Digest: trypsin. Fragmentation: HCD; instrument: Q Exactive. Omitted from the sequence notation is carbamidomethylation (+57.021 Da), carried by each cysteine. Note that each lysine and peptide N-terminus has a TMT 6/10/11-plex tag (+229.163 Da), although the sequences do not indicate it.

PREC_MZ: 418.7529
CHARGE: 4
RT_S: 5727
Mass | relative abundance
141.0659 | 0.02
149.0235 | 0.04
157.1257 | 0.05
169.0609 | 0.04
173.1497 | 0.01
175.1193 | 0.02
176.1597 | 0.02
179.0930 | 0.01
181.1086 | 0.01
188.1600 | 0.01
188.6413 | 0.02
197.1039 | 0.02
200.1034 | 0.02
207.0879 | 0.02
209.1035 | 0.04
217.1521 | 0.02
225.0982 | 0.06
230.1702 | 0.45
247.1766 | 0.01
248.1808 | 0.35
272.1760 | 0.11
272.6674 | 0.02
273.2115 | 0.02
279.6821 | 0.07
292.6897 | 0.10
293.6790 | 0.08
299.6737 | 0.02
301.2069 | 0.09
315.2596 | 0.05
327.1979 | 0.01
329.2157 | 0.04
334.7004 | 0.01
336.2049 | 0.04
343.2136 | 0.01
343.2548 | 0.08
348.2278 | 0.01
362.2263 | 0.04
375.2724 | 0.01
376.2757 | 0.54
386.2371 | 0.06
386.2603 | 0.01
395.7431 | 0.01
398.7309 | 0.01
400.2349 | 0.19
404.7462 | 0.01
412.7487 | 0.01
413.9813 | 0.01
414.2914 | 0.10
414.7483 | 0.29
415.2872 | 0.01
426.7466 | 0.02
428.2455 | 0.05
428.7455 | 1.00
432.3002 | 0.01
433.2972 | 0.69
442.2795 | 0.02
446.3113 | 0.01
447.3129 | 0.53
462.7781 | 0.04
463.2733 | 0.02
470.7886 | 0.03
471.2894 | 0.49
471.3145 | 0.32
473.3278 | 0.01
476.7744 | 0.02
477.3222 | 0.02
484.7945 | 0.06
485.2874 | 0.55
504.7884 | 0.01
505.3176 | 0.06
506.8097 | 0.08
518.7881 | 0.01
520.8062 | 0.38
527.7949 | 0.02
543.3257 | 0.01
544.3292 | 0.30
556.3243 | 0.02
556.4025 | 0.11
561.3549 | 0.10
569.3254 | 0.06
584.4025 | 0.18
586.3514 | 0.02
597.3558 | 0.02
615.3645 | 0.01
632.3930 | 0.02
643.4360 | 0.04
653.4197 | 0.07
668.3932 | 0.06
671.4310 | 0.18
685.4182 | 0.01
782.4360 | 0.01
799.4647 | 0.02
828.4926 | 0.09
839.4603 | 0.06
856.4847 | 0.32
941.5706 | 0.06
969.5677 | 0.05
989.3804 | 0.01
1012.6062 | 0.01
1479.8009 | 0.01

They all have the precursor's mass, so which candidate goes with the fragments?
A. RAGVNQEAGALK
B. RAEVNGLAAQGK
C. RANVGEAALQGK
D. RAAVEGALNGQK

Best fit: B

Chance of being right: 0.99
Marked peaks:
188.6413 → y(1)++
200.1034 → int. AQ
217.1521 → y(2)++
230.1702 → cleaved tag
272.6674 → y(3)-NH3++
293.6790 → b(3)++
334.7004 → b(4)-NH3++
343.2136 → b(4)++
376.2757 → y(1)+
400.2349 → b(5)++
415.2872 → y(2)-H2O+
428.7455 → b(6)++
433.2972 → y(2)+
476.7744 → b(7)-NH3++
485.2874 → b(7)++
520.8062 → b(8)++
544.3292 → y(3)-NH3+
556.3243 → b(9)++
561.3549 → y(3)+
569.3254 → b(3)-NH3+
586.3514 → b(3)+
615.3645 → y(4)-NH3+
632.3930 → y(4)+
668.3932 → b(4)-NH3+
685.4182 → b(4)+
782.4360 → b(5)-NH3+
799.4647 → b(5)+
828.4926 → a(6)+
839.4603 → b(6)-NH3+
856.4847 → b(6)+
941.5706 → a(7)+
969.5677 → b(7)+